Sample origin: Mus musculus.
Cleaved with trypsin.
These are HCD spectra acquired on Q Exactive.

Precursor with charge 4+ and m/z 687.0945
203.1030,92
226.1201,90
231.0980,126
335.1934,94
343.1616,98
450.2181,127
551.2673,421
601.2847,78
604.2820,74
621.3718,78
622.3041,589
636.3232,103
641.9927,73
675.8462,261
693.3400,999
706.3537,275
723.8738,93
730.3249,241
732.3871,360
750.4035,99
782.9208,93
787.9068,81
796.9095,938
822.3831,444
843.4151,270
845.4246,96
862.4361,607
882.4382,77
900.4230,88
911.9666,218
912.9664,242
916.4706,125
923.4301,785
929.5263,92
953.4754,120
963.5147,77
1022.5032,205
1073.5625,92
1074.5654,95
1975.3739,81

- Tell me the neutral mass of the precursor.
  Neutral mass: 2744.349 Da; formula: (m/z − 1.00728) × 4.

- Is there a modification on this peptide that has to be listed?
  No, there is none to report.

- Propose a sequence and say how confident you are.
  {"KEVEDELGPKPQLEMVTEAATDTSK": "99%"}

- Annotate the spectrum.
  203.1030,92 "internal TE-CO"
226.1201,90 "internal PQ"
231.0980,126 "internal TE"
335.1934,94 "y_3"
343.1616,98 "?"
450.2181,127 "y_4"
551.2673,421 "y_5"
601.2847,78 "b_5"
604.2820,74 "?"
621.3718,78 "?"
622.3041,589 "y_6"
636.3232,103 "?"
641.9927,73 "b_17+++"
675.8462,261 "b_12++"
693.3400,999 "y_7"
706.3537,275 "?"
723.8738,93 "b_13-NH3++"
730.3249,241 "b_6"
732.3871,360 "b_13++"
750.4035,99 "?"
782.9208,93 "?"
787.9068,81 "b_14-H2O++"
796.9095,938 "b_14++"
822.3831,444 "y_8"
843.4151,270 "b_7"
845.4246,96 "?"
862.4361,607 "b_15++"
882.4382,77 "?"
900.4230,88 "b_8"
911.9666,218 "b_16++"
912.9664,242 "?"
916.4706,125 "?"
923.4301,785 "y_9"
929.5263,92 "?"
953.4754,120 "b_17-H2O++"
963.5147,77 "?"
1022.5032,205 "y_10"
1073.5625,92 "?"
1074.5654,95 "?"
1975.3739,81 "?"

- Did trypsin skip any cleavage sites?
  Yes: after K1 (1 in all).

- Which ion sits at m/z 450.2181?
  The signal at m/z 450.2181 is annotated y_4: the last 4 residues (DTSK), charge 1+.